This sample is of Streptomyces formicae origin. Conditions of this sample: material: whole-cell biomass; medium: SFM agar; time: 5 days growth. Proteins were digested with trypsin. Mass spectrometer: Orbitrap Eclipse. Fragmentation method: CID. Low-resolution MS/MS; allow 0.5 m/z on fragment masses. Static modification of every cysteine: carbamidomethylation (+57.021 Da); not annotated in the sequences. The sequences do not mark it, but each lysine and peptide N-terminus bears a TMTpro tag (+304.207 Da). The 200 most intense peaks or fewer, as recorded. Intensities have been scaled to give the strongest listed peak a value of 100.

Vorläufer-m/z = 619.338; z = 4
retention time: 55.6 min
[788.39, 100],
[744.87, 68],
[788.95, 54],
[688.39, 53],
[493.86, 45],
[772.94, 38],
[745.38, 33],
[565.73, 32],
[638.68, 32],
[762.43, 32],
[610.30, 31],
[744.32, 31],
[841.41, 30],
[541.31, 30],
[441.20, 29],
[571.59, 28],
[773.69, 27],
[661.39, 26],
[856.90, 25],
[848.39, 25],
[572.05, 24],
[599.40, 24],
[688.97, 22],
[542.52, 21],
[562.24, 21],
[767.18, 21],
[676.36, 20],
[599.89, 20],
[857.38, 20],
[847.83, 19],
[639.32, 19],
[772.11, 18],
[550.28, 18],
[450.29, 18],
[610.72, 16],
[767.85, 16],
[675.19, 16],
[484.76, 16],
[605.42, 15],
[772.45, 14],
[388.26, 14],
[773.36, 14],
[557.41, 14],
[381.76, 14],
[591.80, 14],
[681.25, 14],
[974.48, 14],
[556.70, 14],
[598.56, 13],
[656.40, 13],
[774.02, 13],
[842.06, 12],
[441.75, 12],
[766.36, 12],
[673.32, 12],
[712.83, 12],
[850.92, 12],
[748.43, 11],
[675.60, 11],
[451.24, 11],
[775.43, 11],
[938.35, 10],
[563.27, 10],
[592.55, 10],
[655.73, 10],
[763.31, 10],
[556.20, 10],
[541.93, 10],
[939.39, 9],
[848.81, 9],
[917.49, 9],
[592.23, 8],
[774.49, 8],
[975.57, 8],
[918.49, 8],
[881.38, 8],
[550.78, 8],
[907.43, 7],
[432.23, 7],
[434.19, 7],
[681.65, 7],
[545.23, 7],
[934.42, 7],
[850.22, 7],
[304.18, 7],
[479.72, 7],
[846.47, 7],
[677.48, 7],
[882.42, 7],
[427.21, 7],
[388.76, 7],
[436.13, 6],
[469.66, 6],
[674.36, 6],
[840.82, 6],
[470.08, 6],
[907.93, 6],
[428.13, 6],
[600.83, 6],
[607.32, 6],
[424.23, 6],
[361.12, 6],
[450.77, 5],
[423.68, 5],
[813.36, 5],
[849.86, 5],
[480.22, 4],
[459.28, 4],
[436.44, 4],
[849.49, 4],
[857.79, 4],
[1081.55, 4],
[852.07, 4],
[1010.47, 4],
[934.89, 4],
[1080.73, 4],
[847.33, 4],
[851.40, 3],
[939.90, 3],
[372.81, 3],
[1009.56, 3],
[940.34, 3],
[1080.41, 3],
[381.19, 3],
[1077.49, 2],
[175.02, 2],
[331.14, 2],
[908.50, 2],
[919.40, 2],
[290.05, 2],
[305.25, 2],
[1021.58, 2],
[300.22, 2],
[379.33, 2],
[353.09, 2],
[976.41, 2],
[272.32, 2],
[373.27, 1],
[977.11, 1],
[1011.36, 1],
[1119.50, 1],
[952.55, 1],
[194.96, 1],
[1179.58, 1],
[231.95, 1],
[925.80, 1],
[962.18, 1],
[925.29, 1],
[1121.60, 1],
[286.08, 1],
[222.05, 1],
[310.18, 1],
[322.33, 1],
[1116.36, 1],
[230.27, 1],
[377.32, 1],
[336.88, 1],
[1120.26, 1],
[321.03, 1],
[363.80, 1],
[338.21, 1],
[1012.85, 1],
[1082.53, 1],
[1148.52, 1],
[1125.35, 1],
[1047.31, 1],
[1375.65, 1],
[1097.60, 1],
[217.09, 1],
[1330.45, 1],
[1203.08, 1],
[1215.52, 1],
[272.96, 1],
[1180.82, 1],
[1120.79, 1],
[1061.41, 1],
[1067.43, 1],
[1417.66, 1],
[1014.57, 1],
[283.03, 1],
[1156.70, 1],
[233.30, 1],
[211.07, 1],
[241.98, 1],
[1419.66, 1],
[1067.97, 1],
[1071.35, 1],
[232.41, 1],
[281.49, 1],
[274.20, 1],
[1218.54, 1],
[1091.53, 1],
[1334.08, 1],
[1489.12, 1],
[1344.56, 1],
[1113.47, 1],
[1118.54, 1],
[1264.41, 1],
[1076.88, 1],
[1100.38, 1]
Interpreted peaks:
607.32 → y2 +RK
557.41 → y6++
639.32 → y7++ +Y
688.39 → y8++ +V
744.87 → y9++ +L
788.39 → y10++ +S
856.90 → y11++ +H
907.43 → y12++ +T
562.24 → b2 +EQ
661.39 → b3 +V
762.43 → b4 +T
450.29 → b5++ +H
493.86 → b6++ +S
550.28 → b7++ +L
599.89 → b8++ +V
934.42 → b13++
881.38 → b5-H2O
1081.55 → b7-H2O
541.31 → b7-H2O++
681.25 → y14+++ or b9++
563.27 → b2 isotope
763.31 → b4 isotope
1082.53 → b7-H2O isotope
Assignment: EQVTHSLVYNYNDRK, probability 0.99
Elemental formula: C97[13C]14H174N26[15N]4O33; Monoisotopic mass: 2473.3211 Da; Backbone bonds with an ion: 9 of 14; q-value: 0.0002; Species: Streptomyces formicae; Precursor neutral mass: 2473.323 Da